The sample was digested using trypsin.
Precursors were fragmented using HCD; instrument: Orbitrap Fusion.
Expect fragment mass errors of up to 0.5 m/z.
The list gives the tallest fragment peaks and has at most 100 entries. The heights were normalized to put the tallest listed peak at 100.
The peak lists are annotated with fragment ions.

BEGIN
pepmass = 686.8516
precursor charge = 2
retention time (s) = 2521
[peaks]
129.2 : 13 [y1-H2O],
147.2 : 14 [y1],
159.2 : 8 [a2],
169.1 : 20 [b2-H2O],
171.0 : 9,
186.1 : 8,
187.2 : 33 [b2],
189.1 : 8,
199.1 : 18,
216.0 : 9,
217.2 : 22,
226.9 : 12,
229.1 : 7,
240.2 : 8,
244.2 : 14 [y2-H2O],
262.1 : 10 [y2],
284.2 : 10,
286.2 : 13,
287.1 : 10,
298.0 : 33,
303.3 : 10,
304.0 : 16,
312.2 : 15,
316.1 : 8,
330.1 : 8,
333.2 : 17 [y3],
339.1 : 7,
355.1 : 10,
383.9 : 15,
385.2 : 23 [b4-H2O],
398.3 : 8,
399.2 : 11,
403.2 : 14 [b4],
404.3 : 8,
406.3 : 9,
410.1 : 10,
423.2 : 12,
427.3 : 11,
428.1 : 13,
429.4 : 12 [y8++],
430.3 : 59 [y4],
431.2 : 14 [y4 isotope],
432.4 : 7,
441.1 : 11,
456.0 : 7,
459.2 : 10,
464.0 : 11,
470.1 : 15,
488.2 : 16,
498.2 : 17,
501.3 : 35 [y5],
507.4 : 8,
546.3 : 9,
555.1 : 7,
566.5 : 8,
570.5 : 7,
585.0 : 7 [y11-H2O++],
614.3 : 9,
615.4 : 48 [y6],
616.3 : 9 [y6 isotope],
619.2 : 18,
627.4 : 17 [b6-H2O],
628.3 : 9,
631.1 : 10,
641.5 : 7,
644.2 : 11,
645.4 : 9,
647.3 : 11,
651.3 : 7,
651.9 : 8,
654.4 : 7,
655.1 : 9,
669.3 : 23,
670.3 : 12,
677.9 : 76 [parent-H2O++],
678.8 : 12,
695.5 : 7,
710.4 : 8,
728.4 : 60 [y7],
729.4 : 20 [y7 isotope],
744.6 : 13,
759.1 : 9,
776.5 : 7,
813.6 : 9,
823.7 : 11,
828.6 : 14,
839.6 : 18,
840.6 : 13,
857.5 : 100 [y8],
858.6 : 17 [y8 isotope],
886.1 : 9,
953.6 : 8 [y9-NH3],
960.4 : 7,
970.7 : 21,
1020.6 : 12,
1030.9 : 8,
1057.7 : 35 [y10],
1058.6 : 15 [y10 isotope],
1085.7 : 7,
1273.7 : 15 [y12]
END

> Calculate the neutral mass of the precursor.
The value is 1371.689 Da, the product of (m/z − 1.00728) and 2.

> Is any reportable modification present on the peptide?
The answer is no.

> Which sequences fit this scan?
VSESIEINAPADK (99%)

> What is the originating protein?
MxaD family protein (TK0001_4135, A0A2N9ATS0), residues 40 to 52 (shared; other genes: 2).

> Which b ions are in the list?
b2 and b4.